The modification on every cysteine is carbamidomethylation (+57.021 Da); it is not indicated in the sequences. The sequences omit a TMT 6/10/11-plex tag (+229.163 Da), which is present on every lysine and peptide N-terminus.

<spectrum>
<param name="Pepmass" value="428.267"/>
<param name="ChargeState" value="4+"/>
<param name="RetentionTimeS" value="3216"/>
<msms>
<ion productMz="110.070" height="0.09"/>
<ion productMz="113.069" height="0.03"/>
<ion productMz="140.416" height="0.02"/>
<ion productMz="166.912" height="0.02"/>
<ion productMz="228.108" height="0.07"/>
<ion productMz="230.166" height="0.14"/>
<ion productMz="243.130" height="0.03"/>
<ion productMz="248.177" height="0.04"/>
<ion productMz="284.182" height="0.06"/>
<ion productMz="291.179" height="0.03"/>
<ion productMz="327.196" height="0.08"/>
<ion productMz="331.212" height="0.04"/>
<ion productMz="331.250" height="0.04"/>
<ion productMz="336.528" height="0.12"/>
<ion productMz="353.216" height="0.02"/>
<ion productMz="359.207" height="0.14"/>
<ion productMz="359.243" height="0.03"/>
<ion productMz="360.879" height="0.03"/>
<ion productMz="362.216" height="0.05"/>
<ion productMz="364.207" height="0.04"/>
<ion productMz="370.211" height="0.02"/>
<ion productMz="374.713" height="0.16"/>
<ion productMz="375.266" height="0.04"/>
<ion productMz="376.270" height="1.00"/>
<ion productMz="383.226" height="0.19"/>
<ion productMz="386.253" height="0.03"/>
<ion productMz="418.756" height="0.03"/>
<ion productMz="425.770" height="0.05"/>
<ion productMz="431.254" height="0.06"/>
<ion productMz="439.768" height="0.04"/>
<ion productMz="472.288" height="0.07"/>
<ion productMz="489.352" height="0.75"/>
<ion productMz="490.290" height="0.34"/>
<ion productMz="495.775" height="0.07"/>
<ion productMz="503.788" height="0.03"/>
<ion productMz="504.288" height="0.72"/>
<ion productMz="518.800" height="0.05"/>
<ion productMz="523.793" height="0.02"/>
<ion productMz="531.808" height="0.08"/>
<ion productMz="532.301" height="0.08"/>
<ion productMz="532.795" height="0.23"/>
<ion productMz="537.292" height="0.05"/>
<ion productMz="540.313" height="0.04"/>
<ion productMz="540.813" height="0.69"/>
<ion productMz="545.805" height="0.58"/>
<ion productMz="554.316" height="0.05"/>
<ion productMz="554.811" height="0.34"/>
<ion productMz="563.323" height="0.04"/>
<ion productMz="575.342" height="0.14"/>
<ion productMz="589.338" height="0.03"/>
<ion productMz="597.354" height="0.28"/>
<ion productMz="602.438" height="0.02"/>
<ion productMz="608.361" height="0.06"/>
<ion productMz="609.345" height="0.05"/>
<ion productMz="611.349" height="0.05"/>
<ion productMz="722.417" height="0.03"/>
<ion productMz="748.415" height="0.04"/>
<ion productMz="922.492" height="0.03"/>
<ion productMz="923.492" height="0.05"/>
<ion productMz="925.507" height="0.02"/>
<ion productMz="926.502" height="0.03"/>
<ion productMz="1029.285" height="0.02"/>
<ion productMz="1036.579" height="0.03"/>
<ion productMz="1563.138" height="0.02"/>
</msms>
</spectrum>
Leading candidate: ELHRLETILK
Confidence: 99%
Modified residues: only the fixed ones
Formula: C72[13C]8H138N18[15N]2O20
Calculated monoisotopic mass: 1709.0605 Da
Share of listed intensity explained: 60%
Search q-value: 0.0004
Source protein: Nesprin-1 (Syne1, Q6ZWR6)
Residues: 6789-6798
Organism: Mus musculus
Measured neutral mass: 1709.039 Da
Peak assignments:
110.070: immonium H
230.166: cleaved tag
243.130: internal LE
331.212: a1
336.528: b6+++
359.207: b1
359.243: y1-NH3
370.211: b7+++
374.713: b4-NH3++
376.270: y1
383.226: b4++
431.254: b5-NH3++
439.768: b5++
472.288: b2
489.352: y2
495.775: b6-NH3++
504.288: b6++
545.805: b7-H2O++
554.811: b7++
602.438: y3
609.345: b3
611.349: b8++
748.415: b4-NH3

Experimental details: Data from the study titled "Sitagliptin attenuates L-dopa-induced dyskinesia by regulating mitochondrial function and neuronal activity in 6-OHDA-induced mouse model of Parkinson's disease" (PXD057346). Sample origin: Mus musculus. Experimental condition: run type: fraction series; material: striatum; mixed conditions: vehicle + L-dopa and sitagliptin + L-dopa; fraction: fraction 11. Proteins were cut into peptides with trypsin. Acquisition: HCD on Orbitrap Exploris 240.